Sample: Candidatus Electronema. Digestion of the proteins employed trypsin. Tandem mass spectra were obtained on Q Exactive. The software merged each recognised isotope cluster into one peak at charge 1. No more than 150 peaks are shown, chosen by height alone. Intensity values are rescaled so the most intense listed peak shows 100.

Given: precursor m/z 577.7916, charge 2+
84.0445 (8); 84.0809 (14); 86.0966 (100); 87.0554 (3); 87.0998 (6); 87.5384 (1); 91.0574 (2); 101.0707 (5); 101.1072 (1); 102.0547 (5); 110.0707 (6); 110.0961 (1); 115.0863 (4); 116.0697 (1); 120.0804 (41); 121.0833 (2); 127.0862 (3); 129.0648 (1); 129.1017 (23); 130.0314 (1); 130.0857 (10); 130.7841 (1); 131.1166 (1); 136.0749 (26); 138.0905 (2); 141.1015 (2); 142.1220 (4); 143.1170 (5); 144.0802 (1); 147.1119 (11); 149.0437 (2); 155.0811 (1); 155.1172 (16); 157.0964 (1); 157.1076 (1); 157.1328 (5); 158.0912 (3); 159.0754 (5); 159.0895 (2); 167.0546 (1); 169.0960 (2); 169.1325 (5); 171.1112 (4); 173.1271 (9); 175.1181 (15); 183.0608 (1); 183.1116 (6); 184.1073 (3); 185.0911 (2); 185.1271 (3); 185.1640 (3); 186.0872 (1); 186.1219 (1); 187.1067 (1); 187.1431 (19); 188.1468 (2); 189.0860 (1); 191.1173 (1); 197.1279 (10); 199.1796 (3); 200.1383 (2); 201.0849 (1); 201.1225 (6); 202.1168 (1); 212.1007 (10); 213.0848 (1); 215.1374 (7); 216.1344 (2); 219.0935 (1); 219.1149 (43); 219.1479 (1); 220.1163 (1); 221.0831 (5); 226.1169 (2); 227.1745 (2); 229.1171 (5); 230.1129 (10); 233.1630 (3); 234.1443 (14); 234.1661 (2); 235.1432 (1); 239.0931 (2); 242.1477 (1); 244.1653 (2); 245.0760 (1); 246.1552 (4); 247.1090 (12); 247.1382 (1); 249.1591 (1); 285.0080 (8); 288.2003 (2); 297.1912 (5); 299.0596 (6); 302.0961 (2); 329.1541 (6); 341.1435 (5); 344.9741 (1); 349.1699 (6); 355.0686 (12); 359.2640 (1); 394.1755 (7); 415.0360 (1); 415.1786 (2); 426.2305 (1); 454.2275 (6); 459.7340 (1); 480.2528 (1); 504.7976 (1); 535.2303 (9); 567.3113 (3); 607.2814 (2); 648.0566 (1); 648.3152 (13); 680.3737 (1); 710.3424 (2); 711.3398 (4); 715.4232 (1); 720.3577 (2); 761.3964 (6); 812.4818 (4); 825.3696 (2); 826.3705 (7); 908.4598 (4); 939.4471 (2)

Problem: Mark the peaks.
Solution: 147.1119 [y1] | 234.1443 [y2] | 349.1699 [y3] | 535.2303 [y5] | 648.3152 [y6] | 761.3964 [y7] | 908.4598 [y8] | 247.1090 [b2] | 394.1755 [b3] | 129.1017 [y1-H2O] | 130.0857 [y1-NH3] | 216.1344 [y2-H2O] | 183.1116 [b2-CH4SO] | 219.1149 [a2] | 143.1170 [int(LG-CO)] | 171.1112 [int(LG)] | 199.1796 [int(IL-CO)] | 227.1745 [int(IL)] | 245.0760 [int(ED)] | 302.0961 [int(GED)] | 415.1786 [int(LGED)] | 84.0445 [imm(E-H2O)] | 84.0809 [imm(K-NH3)] | 86.0966 [imm(L/I)] | 101.1072 [imm(K)] | 102.0547 [imm(E)] | 120.0804 [imm(F)] | 87.0998 [imm(L/I) 13C] | 121.0833 [imm(F) 13C] | 220.1163 [a2 13C]

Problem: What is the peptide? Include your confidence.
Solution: {"M(ox)VFILGEDSK": "99%"}

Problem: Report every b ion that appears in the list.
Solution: b2 and b3.

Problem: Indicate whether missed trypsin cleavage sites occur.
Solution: Missed sites: 0.

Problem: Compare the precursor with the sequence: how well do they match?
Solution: The error is -0.2 ppm, given a calculated m/z of 577.7917.